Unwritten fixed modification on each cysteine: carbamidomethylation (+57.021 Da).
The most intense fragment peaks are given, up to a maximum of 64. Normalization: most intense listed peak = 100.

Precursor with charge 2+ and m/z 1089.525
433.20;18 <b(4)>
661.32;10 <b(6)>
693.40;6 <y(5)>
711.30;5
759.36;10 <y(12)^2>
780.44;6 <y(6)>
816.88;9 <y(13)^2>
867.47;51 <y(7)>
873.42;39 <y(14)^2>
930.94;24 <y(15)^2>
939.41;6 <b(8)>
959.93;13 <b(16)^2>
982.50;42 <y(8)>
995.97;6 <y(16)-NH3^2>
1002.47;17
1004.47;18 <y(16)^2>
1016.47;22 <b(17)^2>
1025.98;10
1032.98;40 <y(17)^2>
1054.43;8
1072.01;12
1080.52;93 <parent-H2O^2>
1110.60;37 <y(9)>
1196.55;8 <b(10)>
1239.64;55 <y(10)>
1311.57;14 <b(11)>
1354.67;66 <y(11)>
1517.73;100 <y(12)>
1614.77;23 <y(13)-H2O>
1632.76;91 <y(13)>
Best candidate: IGFDLDYDEKDSSYNRIK
Certainty: 0.99
Chemical formula: C96H144N24O34
Calculated mass: 2177.0277 Da
Backbone bonds with an ion: 15 of 17
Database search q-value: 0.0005

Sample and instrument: The sample originates from Arabidopsis thaliana. Conditions of this sample: material: rosette leaf, StrepTactin affinity eluate. Proteolysis was carried out with trypsin. Instrument = Q Exactive.